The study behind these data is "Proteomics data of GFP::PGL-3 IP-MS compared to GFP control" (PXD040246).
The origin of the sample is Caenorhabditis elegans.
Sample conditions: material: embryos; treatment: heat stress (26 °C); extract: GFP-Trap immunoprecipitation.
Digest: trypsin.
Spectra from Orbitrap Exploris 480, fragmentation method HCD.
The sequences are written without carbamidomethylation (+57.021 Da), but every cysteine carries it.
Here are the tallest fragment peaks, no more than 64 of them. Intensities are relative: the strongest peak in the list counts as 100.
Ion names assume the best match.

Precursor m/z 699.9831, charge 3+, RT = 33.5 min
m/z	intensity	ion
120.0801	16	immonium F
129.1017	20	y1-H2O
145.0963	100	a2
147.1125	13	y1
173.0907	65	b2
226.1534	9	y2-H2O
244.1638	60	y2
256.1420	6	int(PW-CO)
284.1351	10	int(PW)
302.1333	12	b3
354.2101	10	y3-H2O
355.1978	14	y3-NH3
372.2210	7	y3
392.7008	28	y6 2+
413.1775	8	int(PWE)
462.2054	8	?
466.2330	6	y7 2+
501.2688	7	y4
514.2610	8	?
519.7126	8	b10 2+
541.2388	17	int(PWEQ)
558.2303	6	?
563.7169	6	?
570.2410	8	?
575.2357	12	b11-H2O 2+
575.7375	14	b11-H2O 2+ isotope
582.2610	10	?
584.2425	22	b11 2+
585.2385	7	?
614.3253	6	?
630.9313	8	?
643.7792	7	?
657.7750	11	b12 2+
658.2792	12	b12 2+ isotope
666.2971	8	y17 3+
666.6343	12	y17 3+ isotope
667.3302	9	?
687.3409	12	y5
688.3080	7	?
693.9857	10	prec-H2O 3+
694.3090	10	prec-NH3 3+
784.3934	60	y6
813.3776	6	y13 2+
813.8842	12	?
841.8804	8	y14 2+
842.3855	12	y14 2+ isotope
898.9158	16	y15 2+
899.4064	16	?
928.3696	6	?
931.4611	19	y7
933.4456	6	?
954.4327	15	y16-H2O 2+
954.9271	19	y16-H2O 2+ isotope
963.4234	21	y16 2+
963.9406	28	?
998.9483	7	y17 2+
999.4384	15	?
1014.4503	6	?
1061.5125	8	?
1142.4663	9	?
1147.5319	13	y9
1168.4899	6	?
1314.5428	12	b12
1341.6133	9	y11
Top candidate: TAENGHFGHSEFPWEQPK, probability 99%
PTMs: none; Formula: C95H128N26O29; Calculated monoisotopic mass: 2096.9341 Da; Precursor error: -3.1 ppm; Share of listed intensity explained: 79%; Bond coverage: 15 of 17; From protein: Probable S-adenosylmethionine synthase 1 (sams-1, O17680); Position in protein: 361-378; Precursor neutral mass: 2096.927 Da